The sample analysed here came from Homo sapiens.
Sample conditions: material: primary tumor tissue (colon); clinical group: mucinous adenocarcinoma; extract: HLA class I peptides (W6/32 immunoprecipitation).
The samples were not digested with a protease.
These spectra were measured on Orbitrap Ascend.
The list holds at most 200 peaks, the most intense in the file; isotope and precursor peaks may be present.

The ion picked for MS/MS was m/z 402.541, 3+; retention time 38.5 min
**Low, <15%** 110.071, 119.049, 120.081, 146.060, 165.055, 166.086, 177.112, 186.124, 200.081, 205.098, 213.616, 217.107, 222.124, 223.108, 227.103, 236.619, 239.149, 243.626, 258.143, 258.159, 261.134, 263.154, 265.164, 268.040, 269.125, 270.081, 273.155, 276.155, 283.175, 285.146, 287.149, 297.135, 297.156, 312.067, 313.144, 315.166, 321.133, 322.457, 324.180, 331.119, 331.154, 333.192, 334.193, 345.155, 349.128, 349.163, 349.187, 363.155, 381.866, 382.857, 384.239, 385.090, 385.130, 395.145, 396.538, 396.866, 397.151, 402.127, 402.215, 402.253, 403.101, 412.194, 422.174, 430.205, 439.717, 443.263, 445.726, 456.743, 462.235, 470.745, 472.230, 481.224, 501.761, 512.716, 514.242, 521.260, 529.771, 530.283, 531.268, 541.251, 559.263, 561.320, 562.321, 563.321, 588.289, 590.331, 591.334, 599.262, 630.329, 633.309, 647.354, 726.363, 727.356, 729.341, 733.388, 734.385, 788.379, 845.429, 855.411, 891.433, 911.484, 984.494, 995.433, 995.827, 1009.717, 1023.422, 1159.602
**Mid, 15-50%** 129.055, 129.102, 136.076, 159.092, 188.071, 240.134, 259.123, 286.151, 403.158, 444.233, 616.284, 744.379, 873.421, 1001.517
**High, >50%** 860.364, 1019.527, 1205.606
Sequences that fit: {"REWSGKEKW": 0.99}
Theoretical neutral mass: 1204.5989 Da; Intensity explained: 42%; Cleavages seen: 7 of 8; Protein: Pre-B-cell leukemia transcription factor-interacting protein 1 (PBXIP1, Q96AQ6); Residues: 470-478
What each peak is:
159.09	imm. W
205.10	y(1)
223.11	y(3)-NH3(2+)
236.62	b(3)(2+)
258.16	a(2)
269.13	b(2)-NH3
273.16	internal SGK
286.15	b(2)
297.16	internal GKE-H2O
315.17	internal GKE
324.18	y(5)(2+)
333.19	y(2)
334.19	y(2) 13C
396.54	precursor-H2O(3+)
396.87	precursor-NH3(3+)
443.26	internal GKEK
444.23	a(3)
462.24	y(3)
472.23	b(3)
531.27	a(4)
541.25	b(4)-H2O
559.26	b(4)
588.29	a(5)
590.33	y(4)
591.33	y(4) 13C
599.26	b(5)-NH3
616.28	b(5)
630.33	y(5)-NH3
647.35	y(5)
726.36	b(6)-H2O
727.36	b(6)-NH3
744.38	b(6)
845.43	a(7)
855.41	b(7)-H2O
873.42	b(7)
984.49	b(8)-NH3
1001.52	b(8)
1205.61	precursor